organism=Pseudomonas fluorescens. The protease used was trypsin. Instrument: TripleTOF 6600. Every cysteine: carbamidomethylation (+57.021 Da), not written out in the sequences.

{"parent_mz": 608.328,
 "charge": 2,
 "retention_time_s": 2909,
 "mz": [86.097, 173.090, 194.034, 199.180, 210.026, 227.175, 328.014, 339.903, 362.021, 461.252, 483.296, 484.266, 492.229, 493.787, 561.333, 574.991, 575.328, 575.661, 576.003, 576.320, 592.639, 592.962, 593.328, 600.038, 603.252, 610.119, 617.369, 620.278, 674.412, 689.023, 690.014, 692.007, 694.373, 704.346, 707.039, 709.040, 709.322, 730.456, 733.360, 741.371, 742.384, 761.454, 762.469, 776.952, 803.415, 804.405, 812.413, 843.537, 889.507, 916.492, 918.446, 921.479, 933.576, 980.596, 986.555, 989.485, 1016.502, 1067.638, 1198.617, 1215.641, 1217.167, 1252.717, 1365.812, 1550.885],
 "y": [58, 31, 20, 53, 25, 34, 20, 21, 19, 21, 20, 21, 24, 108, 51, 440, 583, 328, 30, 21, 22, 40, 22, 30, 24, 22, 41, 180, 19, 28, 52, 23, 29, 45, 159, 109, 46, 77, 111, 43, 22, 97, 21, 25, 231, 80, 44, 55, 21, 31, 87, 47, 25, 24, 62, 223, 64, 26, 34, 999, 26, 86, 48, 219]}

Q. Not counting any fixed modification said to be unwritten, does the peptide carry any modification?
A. No modifications to list.

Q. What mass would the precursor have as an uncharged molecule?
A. 1214.641 Da, obtained as 2 × (m/z − 1.00728).

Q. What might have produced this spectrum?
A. LLANAIQACNK - 99%

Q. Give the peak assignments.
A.
86.097: Imm-L/I
199.180: a(2)+
227.175: b(2)+
483.296: b(5)+
492.229: y(4)+
603.252: y(5)-NH3+
620.278: y(5)+
733.360: y(6)+
804.405: y(7)+
918.446: y(8)+
989.485: y(9)+

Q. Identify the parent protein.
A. Phosphoenolpyruvate synthase (ppsA, A0A5E6U190), residues 769 to 779; it is shared, with other genes numbering 8.